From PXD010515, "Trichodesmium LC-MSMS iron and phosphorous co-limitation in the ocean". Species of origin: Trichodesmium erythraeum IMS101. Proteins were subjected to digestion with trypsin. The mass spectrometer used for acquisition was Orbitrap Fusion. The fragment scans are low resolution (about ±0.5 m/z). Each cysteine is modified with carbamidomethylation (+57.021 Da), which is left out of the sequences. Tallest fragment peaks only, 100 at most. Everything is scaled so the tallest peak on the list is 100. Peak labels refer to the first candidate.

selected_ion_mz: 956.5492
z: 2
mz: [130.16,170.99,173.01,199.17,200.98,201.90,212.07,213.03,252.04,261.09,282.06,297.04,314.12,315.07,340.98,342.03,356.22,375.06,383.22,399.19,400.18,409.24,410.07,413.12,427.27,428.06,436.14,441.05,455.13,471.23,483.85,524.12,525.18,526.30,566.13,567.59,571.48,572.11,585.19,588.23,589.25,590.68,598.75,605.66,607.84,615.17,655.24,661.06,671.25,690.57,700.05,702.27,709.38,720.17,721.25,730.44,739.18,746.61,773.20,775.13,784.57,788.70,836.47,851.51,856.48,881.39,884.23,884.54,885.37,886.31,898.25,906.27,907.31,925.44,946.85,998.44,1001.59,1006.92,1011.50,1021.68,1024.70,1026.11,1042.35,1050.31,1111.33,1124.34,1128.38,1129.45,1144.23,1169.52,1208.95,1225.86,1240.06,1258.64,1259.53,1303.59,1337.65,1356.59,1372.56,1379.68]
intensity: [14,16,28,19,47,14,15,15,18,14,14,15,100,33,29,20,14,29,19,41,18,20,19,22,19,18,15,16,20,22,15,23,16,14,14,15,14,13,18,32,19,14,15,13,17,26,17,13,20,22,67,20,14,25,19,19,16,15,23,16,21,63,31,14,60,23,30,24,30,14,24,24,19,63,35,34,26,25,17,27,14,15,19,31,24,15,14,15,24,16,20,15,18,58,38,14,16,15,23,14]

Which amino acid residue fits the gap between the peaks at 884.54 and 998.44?
Gap of 113.90 observed, consistent with residue mass 114.04 for asparagine (N).

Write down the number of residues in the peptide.
Residues: 17.

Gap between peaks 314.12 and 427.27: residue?
It works out to 113.15, which fits leucine or isoleucine (L/I) (residue mass 113.08).

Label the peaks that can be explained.
588.23  y5
884.54  y8 +PAQ
998.44  y9 +N
1258.64  y11 +PY
1372.56  y12 +N
856.48  y15++ +III
200.98  b2 +SL
314.12  b3 +I
427.27  b4 +I
409.24  b4-H2O
173.01  a2
399.19  a4
1259.53  y11 isotope

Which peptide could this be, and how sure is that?
SLIIINPYNPAQVQTLK
Conf.: near certain, 99%